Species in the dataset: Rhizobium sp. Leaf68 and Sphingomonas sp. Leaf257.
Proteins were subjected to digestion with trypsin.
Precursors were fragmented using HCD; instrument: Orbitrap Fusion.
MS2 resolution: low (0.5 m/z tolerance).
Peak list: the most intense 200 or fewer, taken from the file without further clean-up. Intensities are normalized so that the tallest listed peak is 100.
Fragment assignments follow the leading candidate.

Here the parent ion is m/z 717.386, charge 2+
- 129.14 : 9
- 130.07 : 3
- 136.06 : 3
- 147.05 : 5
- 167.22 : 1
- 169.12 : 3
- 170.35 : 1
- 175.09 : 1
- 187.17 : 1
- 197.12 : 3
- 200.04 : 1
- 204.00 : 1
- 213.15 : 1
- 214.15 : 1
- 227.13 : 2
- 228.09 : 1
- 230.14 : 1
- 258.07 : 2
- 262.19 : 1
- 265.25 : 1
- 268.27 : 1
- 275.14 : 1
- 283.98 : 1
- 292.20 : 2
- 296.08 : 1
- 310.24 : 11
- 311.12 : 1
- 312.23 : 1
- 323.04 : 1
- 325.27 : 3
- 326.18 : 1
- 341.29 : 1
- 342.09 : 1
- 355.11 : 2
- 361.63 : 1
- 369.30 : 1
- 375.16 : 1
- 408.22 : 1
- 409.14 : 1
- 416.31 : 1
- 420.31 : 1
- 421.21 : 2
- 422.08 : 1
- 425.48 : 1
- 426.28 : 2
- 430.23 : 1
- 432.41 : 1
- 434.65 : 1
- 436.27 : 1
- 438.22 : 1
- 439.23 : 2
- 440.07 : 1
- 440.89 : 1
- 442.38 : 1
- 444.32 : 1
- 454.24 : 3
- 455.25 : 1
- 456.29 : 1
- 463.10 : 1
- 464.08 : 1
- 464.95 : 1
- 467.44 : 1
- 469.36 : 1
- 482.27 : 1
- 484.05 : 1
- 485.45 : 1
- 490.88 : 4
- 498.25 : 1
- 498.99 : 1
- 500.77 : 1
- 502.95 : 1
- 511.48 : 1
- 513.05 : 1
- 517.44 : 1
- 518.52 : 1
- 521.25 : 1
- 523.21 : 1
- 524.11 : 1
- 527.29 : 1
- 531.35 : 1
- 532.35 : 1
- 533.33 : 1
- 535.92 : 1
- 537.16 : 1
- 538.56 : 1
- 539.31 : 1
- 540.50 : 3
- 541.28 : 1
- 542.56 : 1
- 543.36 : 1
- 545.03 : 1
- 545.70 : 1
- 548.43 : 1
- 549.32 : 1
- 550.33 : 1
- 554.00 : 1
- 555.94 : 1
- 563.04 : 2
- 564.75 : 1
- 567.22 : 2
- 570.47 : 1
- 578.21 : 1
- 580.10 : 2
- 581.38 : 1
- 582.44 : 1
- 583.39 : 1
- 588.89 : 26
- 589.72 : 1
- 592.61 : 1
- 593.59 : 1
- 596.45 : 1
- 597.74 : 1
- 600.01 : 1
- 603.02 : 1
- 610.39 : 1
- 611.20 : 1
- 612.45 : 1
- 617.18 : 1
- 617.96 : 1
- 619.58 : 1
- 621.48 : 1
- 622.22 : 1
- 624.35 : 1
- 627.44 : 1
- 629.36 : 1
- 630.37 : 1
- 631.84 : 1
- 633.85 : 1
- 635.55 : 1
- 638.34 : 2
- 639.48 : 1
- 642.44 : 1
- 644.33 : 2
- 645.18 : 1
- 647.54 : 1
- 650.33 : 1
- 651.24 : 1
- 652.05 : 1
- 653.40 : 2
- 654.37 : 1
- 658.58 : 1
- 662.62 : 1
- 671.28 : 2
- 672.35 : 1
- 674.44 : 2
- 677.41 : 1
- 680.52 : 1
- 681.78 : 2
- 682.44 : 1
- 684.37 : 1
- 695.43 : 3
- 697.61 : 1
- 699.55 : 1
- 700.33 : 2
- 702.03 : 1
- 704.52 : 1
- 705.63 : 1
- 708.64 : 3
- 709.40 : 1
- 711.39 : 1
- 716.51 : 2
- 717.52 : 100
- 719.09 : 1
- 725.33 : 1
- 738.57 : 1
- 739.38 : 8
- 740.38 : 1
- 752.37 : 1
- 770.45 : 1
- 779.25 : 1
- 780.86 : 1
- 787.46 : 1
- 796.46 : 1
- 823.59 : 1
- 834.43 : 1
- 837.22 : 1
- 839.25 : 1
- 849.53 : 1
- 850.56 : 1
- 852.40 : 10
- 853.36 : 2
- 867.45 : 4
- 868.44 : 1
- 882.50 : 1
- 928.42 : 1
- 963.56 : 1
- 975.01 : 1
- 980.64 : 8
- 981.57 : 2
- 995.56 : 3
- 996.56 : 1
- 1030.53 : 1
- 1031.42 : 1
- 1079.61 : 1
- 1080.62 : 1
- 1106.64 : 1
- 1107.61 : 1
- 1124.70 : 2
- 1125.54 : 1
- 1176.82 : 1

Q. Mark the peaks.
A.
129.14  b2 or y1-H2O
136.06  Y immonium
147.05  y1
230.14  a3
258.07  b3
310.24  y2
355.11  b4
421.21  y3-H2O
422.08  y3-H2O+i
426.28  a5
436.27  b5-H2O
439.23  y3
440.07  y3+i
454.24  b5
455.25  b5+i
490.88  y8²⁺
540.50  y9²⁺
549.32  y4-H2O
563.04  b11²⁺
567.22  y4
588.89  y10²⁺
638.34  y5
639.48  y5+i
677.41  b7-H2O
695.43  b7
708.64  precursor-H2O²⁺
739.38  y6
740.38  y6+i
796.46  b8
834.43  y7-H2O
849.53  b9-H2O
850.56  b9-H2O+i
852.40  y7
853.36  y7+i
867.45  b9
868.44  b9+i
980.64  y8
981.57  y8+i
995.56  b10
996.56  b10+i
1079.61  y9
1080.62  y9+i
1106.64  b11-H2O
1107.61  b11-H2O+i

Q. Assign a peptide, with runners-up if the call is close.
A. AGEPVKLTAQEYK
Confidence in the match: near certain

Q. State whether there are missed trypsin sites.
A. The enzyme failed to cut after K6, giving a count of 1.